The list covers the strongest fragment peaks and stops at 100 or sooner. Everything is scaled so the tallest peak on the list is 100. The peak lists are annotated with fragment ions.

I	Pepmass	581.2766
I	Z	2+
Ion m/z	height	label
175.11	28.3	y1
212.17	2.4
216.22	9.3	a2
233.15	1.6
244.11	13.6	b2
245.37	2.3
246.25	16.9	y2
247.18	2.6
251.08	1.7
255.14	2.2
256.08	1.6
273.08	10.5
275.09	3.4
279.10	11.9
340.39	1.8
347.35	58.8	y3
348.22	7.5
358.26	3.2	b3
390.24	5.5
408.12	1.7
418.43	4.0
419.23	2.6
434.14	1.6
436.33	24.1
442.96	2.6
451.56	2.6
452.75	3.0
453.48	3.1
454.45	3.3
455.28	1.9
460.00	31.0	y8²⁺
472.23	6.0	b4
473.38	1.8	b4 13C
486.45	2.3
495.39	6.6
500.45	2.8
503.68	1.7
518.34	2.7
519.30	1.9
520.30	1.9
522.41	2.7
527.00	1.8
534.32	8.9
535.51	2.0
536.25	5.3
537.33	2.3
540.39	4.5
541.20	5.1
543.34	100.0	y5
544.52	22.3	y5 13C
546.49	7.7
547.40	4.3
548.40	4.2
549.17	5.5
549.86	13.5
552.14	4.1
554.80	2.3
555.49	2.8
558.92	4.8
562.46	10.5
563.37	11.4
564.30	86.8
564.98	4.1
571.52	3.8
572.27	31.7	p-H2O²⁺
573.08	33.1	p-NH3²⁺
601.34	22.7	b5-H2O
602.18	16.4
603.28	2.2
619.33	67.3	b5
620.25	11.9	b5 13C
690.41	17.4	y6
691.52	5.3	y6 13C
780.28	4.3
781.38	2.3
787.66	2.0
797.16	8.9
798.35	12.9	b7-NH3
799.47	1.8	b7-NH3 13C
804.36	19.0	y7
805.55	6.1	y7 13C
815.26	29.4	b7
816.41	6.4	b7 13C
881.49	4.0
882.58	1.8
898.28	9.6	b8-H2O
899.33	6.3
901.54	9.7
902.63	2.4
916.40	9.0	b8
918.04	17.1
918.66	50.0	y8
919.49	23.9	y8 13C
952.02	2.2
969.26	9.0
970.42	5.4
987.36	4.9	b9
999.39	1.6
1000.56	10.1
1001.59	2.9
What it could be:
1. [Carbamidomethyl]-DANNM[Oxidation]PVTAR	leaning, 75%
2. D[Carbamidomethyl]ANNM[Oxidation]PVTAR	doubtful, 10%
The site of the modification is ambiguous.
Precursor neutral mass: 1160.539 Da

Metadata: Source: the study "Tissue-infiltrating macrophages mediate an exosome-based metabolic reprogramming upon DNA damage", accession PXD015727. Sample organism: Mus musculus. Serum-free BMDM media (24 h) concentrated with Amicon filters, 10% SDS-PAGE, lane cut into 16 slices, in-gel trypsin digestion; nLC-ESI-MS/MS on LTQ-Orbitrap XL with Easy nLC, C18 Reprosil column, water-acetonitrile gradient. Proteolytic enzyme: trypsin. Low-resolution MS/MS; allow 0.5 m/z on fragment masses.